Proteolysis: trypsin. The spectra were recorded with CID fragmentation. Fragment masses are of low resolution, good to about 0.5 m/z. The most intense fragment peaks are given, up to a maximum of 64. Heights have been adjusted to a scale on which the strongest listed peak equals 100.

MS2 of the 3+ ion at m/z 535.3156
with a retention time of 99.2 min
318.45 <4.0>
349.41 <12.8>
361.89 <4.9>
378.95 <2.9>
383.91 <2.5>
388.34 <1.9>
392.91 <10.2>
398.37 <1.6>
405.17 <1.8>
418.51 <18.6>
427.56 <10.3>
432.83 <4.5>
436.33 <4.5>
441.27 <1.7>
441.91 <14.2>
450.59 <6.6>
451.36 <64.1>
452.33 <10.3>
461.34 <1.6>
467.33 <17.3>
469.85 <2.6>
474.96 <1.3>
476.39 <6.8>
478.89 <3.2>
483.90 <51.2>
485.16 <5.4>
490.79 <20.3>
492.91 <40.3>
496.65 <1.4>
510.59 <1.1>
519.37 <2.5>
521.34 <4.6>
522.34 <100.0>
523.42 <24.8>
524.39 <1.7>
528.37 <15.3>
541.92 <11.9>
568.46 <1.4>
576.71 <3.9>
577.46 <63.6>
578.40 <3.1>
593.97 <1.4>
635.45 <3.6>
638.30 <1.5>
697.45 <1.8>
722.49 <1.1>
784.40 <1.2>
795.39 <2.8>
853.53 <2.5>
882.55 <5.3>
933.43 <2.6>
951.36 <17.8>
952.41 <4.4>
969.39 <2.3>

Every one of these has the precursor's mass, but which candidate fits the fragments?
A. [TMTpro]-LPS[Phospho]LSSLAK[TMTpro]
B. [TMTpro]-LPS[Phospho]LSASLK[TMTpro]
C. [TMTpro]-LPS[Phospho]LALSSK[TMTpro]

A

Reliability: secure, 99%
Assignments: 318.45 (y3^2); 349.41 (b4-H3PO4^2); 361.89 (y4^2); 392.91 (b5-H3PO4^2); 418.51 (b1); 432.83 (b5-H2O^2); 436.33 (b6-H3PO4^2); 441.91 (b5^2); 451.36 (y1); 452.33 (y1 13C); 476.39 (b6-H2O^2); 492.91 (b7-H3PO4^2); 522.34 (y2); 523.42 (y2 13C); 528.37 (b8-H3PO4^2); 541.92 (b7^2); 577.46 (b8^2); 635.45 (y3); 697.45 (b4-H3PO4); 722.49 (y4); 795.39 (b4); 882.55 (b5); 969.39 (b6)